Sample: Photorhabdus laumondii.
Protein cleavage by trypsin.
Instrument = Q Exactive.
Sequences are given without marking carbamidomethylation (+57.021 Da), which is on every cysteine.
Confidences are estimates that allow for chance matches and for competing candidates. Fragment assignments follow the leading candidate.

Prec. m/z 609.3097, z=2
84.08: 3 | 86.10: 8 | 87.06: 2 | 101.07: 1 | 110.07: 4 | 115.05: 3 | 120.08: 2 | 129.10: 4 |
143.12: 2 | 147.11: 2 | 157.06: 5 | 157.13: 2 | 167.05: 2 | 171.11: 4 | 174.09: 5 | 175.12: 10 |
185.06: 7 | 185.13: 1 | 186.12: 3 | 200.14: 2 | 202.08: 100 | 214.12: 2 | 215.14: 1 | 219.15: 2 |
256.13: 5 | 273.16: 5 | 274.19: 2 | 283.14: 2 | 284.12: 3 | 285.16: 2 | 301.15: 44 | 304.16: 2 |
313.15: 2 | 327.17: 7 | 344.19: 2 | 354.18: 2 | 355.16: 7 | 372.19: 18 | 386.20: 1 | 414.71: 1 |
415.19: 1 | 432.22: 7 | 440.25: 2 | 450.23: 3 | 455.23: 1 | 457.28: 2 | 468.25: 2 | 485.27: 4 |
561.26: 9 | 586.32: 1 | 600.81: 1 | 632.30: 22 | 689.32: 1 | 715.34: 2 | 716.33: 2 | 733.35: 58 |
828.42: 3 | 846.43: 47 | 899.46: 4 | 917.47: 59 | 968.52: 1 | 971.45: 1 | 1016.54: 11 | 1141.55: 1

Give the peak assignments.
m/z 202.08: b2
m/z 917.47: y8
m/z 733.35: y6
m/z 846.43: y7
m/z 301.15: b3
m/z 632.30: y5
m/z 372.19: b4
m/z 1016.54: y9
m/z 175.12: y1
m/z 561.26: y4
m/z 86.10: immonium L/I
m/z 355.16: b4-17
m/z 185.06: b2-17
m/z 432.22: y3
m/z 174.09: a2
m/z 273.16: a3
m/z 171.11: internal VA
m/z 485.27: b5
m/z 899.46: y8-18
m/z 284.12: b3-17
m/z 828.42: y7-18
m/z 450.23: y8-18^2
m/z 186.12: internal NV-28
m/z 457.28: a5
m/z 354.18: b4-18
m/z 214.12: internal NV
m/z 344.19: a4
m/z 143.12: internal VA-28
m/z 285.16: internal NVA
m/z 468.25: b5-17
m/z 304.16: y2
m/z 157.13: internal AL-28
m/z 715.34: y6-18
m/z 283.14: b3-18
m/z 716.33: y6-17
m/z 87.06: immonium N
m/z 215.14: internal LT
m/z 415.19: y3-17
m/z 414.71: y7-18^2
m/z 586.32: b6
m/z 185.13: internal AL
m/z 101.07: immonium Q

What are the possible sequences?
SNVALTAEQER
Confidence: 0.99

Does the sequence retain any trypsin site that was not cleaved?
No missed sites.

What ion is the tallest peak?
m/z 202.08 is identified as b2, representing the first 2 residues (SN), charge 1+.

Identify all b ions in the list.
b2, b3, b4, b5 and b6.